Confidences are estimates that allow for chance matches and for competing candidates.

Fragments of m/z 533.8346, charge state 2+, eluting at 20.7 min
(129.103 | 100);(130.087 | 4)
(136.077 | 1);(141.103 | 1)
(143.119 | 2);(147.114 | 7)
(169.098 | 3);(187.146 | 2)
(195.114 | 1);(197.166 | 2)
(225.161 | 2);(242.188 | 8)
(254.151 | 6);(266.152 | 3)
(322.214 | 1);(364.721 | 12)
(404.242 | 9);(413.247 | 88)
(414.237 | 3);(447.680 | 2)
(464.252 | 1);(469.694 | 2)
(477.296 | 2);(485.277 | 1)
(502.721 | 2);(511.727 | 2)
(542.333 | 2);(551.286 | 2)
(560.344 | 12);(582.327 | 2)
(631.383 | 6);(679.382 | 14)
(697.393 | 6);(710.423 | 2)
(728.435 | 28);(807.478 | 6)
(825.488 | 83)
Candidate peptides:
1) KLPKPELNK [0.85]
Mods: none
Calculated mass: 1065.6546 Da
Intensity explained: 85%
Backbone bonds with an ion: 3 of 8
Protein: Leucine-rich repeat-containing protein 34-like (LOC113499019, A0A7E5W3P4)
Position in protein: 39-47
Precursor neutral mass: 1065.655 Da
Stretches of unproven order: K1-L2, K4-N8
Marked peaks: 147.114 = y1+ | 728.435 = y6+ | 364.721 = y6++ | 825.488 = y7+ | 413.247 = y7++ | 242.188 = b2+ | 129.103 = y1-H2O+ | 130.087 = y1-NH3+ | 485.277 = y4-H2O+ | 582.327 = y5-H2O+ | 710.423 = y6-H2O+ | 807.478 = y7-H2O+ | 404.242 = y7-H2O++ | 225.161 = b2-NH3+ | 322.214 = b3-NH3+ | 679.382 = PKPELN internal

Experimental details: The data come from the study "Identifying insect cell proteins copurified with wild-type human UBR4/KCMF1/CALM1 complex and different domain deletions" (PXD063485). The sample comes from Trichoplusia ni. Sample conditions: strain: High Five cells; material: purified recombinant human UBR4/KCMF1/CALM1 complex with copurified insect proteins; extract: HisTrap affinity and size-exclusion purification. enzyme=trypsin. Instrument and fragmentation method: Orbitrap Exploris 480, HCD.